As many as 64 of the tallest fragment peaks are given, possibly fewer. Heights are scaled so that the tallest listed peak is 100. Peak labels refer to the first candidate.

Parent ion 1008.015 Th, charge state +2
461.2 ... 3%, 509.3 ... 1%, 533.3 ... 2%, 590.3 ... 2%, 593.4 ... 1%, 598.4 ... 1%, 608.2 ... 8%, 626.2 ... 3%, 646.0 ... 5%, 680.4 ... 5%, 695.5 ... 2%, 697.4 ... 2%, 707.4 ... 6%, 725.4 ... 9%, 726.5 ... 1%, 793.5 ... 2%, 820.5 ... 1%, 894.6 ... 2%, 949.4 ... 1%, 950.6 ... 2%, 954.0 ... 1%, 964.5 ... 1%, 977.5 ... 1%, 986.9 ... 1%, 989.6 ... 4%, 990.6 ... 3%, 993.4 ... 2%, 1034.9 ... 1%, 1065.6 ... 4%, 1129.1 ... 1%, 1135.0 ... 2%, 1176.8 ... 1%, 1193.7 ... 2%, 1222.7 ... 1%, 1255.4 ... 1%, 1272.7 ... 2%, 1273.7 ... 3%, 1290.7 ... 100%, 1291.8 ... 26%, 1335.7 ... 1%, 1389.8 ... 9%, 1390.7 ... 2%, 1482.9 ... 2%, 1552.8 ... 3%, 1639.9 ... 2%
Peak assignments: 680.4 y6, 793.5 y7, 1065.6 y10, 1290.7 y12, 646.0 y12++, 1389.8 y13, 626.2 b5, 725.4 b6, 1335.7 b12, 1482.9 b13, 1272.7 y12-H2O, 1273.7 y12-NH3, 608.2 b5-H2O, 707.4 b6-H2O, 989.6 b9-H2O, 726.5 b6 isotope, 1291.8 y12 isotope, 1390.7 y13 isotope
Proposed sequence: EFVSYVPQGNTLFSGTIR, very high
Modifications: none
Chemical formula: C92H139N23O28
Calculated mass: 2014.0160 Da
Backbone bonds with an ion: 6 of 17
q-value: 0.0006
Species: Butyrivibrio fibrisolvens
Order not fixed by the main ion series: E1-Y5, P7-Q8, G9-T11, S14-R18

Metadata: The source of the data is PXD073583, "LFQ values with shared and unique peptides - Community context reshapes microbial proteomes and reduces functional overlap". Synthetic consortia of gut-derived bacteria were grown as single cultures, pairwise cultures and four-member communities in YCFA medium with wheat straw fiber or fructose as the carbon source. Proteomes of cell pellets and supernatants were profiled to test how community partners, versus carbon source, shape each species' protein abundance and functional overlap. Recorded for this sample: medium: YCFA medium. Protein digestion was performed with trypsin. Peptide fragmentation: CID. Fragment masses are of low resolution, good to about 0.5 m/z.